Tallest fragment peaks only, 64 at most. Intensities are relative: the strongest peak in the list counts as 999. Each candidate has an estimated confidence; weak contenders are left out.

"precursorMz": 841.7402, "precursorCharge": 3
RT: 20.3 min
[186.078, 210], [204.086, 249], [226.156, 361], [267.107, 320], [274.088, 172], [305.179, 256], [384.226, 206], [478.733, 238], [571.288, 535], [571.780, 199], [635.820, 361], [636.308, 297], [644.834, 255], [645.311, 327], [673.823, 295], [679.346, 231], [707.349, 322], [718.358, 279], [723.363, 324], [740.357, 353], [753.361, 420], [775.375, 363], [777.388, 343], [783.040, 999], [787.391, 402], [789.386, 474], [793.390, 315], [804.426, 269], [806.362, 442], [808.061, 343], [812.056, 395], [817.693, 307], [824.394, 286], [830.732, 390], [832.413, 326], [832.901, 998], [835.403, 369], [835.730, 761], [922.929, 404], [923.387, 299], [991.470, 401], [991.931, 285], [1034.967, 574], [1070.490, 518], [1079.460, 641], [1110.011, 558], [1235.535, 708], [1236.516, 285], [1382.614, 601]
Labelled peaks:
int PK	226.156
y3	305.179
b4	384.226
b10++	478.733
b12++	571.288
b13-H2O++	635.820
b13-NH3++	636.308
b13++	644.834
b7	679.346
y6	707.349
b8-H2O	718.358
y14-H2O++	775.375
b16++	787.391
prec-H2O+++	835.730
y17++	922.929
y18++	991.470
y19++	1034.967
y20++	1070.490
y9	1079.460
b21++	1110.011
y12	1382.614
Possible sequences: {"TGPKASHGYGGKFGVEQDRMDKSA": "strong"}
Modified residues: none
Backbone bonds with an ion: 11 of 23
Protein: Src substrate cortactin (CTTN, Q14247)
Protein positions: 76-99
Organism: Homo sapiens
Observed mass: 2522.199 Da

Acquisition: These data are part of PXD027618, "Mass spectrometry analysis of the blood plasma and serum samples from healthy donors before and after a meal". organism=Homo sapiens. The sample: material: blood serum; clinical group: healthy; extract: endogenous peptides (below 10 kDa ultrafiltrate, C18 desalted). Proteolytic digestion was not part of the sample preparation. Analysis was carried out on Q Exactive HF.